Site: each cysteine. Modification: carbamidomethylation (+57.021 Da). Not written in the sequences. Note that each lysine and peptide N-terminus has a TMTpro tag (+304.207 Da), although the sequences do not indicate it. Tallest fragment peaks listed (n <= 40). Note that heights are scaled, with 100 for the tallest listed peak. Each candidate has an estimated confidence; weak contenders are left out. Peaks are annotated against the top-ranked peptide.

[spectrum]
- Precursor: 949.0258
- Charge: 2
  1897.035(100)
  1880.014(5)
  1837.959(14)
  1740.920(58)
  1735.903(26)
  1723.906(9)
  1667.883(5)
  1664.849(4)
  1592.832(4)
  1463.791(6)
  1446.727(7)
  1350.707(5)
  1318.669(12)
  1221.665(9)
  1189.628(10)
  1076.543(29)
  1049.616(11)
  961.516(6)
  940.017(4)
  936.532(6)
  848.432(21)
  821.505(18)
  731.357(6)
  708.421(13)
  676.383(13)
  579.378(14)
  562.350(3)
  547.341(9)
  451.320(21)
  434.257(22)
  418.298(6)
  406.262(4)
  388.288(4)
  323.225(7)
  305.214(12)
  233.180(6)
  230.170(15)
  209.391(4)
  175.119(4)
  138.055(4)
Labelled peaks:
m/z 305.21: cleaved tag
m/z 406.26: a1
m/z 434.26: b1
m/z 451.32: y1
m/z 547.34: b2
m/z 562.35: y2-NH3
m/z 579.38: y2
m/z 676.38: b3
m/z 708.42: y3
m/z 821.51: y4
m/z 848.43: b5
m/z 936.53: y5
m/z 940.02: p-H2O(2+)
m/z 961.52: b6
m/z 1049.62: y6
m/z 1076.54: b7
m/z 1189.63: b8
m/z 1221.67: y8
m/z 1318.67: b9
m/z 1350.71: y9
m/z 1446.73: b10
m/z 1463.79: y10
m/z 1897.04: p
Interpretation: ELEGDLDIEQK (prob. 99%)
Calculated monoisotopic mass: 1896.0337 Da; Matched intensity: 66%; Bond coverage: 9 of 10; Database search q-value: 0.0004; From protein: Myosin-7B isoform X2 (MYH7B, A0A9F2N8N5); Observed mass: 1896.037 Da

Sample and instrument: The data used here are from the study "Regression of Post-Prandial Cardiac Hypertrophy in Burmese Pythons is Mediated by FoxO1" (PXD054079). The biological material was derived from Python bivittatus. The sample: material: heart ventricle tissue; mixed: pooled feeding timepoints (TMT multiplex). Cleavage enzyme: trypsin. Data acquired on Q Exactive HF-X. Note that fragments of known charge are reported as if singly charged.